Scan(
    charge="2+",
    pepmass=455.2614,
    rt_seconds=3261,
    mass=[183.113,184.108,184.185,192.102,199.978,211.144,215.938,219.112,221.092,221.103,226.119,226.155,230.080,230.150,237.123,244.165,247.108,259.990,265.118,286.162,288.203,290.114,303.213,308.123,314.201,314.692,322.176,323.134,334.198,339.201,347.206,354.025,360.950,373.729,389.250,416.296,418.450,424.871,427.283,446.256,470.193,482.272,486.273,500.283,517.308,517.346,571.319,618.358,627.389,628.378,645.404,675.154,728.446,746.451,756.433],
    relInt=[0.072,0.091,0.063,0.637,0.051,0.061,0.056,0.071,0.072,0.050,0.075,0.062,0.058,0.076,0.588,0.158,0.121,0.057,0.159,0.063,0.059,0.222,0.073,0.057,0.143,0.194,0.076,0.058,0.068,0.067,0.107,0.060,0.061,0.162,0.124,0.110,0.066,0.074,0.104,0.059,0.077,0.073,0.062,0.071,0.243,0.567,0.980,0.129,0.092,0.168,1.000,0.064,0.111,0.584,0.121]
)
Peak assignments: 303.213 -> y2+ | 416.296 -> y3+ | 517.346 -> y4+ | 645.404 -> y5+ | 746.451 -> y6+ | 373.729 -> y6++ | 265.118 -> b2+ | 627.389 -> y5-H2O+ | 628.378 -> y5-NH3+ | 314.201 -> y5-H2O++ | 314.692 -> y5-NH3++ | 728.446 -> y6-H2O+ | 247.108 -> b2-H2O+ | 237.123 -> a2+ | 446.256 -> precursor-H2O++
Candidates:
* YTQTIRK [very high]
Modified residues: none | Chemical formula: C40H68N12O12 | Calculated mass: 908.5080 Da | Share of listed intensity explained: 46% | Stretches of unproven order: R6-K7

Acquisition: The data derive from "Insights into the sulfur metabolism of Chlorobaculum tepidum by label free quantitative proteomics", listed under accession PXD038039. The biological source of the sample is Chlorobaculum tepidum TLS. Experimental condition: material: whole cell lysate; time: 40 hours post incubation. Cleavage enzyme: trypsin. Fragmented by HCD.